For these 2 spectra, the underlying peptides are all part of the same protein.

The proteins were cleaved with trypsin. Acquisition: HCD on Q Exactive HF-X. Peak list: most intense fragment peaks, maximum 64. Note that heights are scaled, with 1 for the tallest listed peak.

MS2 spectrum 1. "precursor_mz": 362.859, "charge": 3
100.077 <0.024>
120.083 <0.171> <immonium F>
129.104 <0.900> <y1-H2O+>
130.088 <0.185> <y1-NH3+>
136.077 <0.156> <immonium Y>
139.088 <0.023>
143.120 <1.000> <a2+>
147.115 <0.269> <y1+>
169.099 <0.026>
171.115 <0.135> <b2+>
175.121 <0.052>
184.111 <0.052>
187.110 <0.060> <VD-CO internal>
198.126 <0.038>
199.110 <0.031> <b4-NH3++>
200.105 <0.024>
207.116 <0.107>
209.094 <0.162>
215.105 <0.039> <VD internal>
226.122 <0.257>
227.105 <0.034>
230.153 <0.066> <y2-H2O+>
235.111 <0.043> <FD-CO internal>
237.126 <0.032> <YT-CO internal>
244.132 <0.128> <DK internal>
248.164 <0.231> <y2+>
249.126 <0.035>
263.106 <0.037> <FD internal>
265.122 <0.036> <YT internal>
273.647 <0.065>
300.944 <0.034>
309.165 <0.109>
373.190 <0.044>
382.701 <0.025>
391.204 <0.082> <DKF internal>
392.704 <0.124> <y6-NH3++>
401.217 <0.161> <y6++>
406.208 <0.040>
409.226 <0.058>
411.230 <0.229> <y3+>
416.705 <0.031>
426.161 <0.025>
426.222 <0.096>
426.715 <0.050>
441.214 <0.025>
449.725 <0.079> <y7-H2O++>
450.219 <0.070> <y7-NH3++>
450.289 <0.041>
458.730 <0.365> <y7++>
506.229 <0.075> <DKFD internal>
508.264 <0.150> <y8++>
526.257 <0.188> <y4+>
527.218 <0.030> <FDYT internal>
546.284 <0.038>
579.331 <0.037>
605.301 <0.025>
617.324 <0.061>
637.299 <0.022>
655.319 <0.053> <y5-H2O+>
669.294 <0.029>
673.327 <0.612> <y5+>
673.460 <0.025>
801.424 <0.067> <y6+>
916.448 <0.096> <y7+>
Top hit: AVDKFDYTK (near certain)

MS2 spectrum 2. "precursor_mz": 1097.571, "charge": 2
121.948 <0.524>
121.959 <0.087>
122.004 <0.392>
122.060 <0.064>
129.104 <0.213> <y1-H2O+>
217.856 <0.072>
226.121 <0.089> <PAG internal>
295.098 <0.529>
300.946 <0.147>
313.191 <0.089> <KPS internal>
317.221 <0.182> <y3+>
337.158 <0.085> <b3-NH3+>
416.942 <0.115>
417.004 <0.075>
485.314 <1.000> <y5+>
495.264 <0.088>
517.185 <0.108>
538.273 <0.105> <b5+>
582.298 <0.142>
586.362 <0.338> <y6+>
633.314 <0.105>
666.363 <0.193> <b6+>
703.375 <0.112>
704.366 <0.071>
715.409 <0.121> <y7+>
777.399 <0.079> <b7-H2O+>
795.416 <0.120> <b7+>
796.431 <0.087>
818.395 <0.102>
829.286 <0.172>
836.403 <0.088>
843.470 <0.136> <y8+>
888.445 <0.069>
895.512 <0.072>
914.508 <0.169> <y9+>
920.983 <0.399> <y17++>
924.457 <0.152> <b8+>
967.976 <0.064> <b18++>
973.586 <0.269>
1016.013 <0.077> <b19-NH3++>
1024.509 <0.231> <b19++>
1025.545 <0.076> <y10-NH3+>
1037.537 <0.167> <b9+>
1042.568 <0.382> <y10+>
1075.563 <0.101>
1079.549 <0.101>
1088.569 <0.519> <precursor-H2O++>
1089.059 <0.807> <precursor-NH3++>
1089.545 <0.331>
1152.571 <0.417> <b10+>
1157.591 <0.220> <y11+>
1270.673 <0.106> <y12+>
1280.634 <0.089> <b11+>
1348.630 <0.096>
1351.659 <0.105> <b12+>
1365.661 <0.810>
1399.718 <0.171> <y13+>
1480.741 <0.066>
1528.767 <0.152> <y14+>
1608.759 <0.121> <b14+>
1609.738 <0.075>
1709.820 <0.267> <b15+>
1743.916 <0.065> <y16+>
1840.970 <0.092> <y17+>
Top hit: [Gln->pyro-Glu]-QNKPSKEELDQAQETPAGIK (near certain)

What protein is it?
RNA polymerase sigma factor SigA (rpoD, A0AB35G0F0, Leuconostoc gelidum).

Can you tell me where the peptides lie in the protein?
QNKPSKEELDQAQETPAGIK (135-154), AVDKFDYTK (231-239).

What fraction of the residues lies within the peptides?
7%, that is 29 of 432 residues.